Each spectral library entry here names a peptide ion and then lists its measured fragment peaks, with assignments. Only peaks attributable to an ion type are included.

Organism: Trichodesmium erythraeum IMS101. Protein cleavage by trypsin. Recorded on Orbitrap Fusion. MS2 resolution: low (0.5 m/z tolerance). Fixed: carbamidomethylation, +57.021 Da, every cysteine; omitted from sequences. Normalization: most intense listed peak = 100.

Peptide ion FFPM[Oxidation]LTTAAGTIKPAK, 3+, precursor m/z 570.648
m/z 147.1 (19) y(1)+,
m/z 218.1 (11) y(2)+,
m/z 267.1 (100) a(2)+,
m/z 295.1 (13) b(2)+,
m/z 315.2 (69) y(3)+,
m/z 358.2 (35) y(7)++,
m/z 393.2 (16) y(8)++,
m/z 425.2 (11) y(4)-H2O+,
m/z 443.3 (43) y(4)+,
m/z 529.8 (19) y(11)++,
m/z 556.3 (20) y(5)+,
m/z 657.4 (17) y(6)+,
m/z 697.4 (14) y(7)-NH3+,
m/z 708.3 (25) y(14)++,
m/z 714.4 (58) y(7)+,
m/z 715.4 (22) y(7)+ isotope,
m/z 785.4 (38) y(8)+,
m/z 786.4 (15) y(8)+ isotope,
m/z 856.5 (22) y(9)+,
m/z 957.6 (18) y(10)+,
m/z 978.4 (14) b(9)-H2O+,
m/z 1058.6 (25) y(11)+,
m/z 1059.6 (16) y(11)+ isotope,
m/z 1171.6 (23) y(12)+,
m/z 1172.6 (11) y(12)+ isotope
How sure: 99%

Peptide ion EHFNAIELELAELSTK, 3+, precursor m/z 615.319
m/z 267.1 (20) b(2)+,
m/z 335.1 (51) y(3)+,
m/z 414.2 (27) b(3)+,
m/z 421.2 (13) b(7)++,
m/z 448.2 (44) y(4)+,
m/z 510.2 (18) b(4)-H2O+,
m/z 528.2 (30) b(4)+,
m/z 571.2 (28) a(5)+,
m/z 577.3 (33) y(5)+,
m/z 581.2 (44) b(5)-H2O+,
m/z 599.2 (100) b(5)+,
m/z 600.2 (48) b(5)+ isotope,
m/z 648.3 (62) y(6)+,
m/z 649.3 (33) y(6)+ isotope,
m/z 712.3 (53) b(6)+,
m/z 713.4 (26) b(6)+ isotope,
m/z 761.4 (57) y(7)+,
m/z 799.4 (12) b(14)++,
m/z 841.3 (90) b(7)+,
m/z 842.4 (49) b(7)+ isotope,
m/z 872.5 (15) y(8)-H2O+,
m/z 890.4 (43) y(8)+,
m/z 891.4 (17) y(8)+ isotope,
m/z 954.5 (14) b(8)+
How sure: 99%